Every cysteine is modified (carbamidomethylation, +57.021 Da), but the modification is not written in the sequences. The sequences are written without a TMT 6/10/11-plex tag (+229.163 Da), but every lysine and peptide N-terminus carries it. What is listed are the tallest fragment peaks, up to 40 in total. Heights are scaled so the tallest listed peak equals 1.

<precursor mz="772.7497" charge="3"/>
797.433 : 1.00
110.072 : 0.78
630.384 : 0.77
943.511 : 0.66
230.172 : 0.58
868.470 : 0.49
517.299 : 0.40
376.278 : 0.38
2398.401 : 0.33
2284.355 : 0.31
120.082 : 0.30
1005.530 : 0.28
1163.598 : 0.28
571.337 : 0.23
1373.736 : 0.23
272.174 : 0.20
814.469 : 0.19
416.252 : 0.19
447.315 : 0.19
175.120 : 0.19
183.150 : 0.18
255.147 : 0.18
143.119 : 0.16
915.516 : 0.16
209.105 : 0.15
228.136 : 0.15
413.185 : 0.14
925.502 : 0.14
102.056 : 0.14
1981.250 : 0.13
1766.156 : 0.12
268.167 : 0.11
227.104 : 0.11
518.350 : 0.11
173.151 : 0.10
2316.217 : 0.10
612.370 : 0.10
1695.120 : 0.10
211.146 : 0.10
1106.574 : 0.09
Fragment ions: 175.120 y1; 272.174 y2; 571.337 y4; 797.433 y6; 868.470 y7; 1005.530 y8; 1106.574 y9; 1163.598 y10; 1373.736 y12; 416.252 b1; 517.299 b2; 630.384 b3; 814.469 b5; 943.511 b6; 255.147 y2-NH3; 612.370 b3-H2O; 925.502 b6-H2O; 915.516 a6; 183.150 LP-CO internal; 209.105 HA internal; 211.146 LP internal; 227.104 EP internal; 268.167 PLG internal; 413.185 PEW internal; 102.056 immonium E; 110.072 immonium H; 230.172 whole tag
Proposed sequence: WTLPSEPLGTHAPEWLPR [near certain, 99%]
PTMs: only the fixed ones
Formula: C106[13C]4H163N26[15N]O28
Bonds covered: 13 of 17
Stretches of unproven order: P4-S5, P7-L8, P13-E14, W15-L16

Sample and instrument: Material from Cupriavidus necator H16 was analysed. The sample: strain: H16; material: cells. Proteolysis: trypsin. Mass spectrometer used: Q Exactive. Where isotope peaks gave a fragment's charge, it was converted to its singly charged m/z.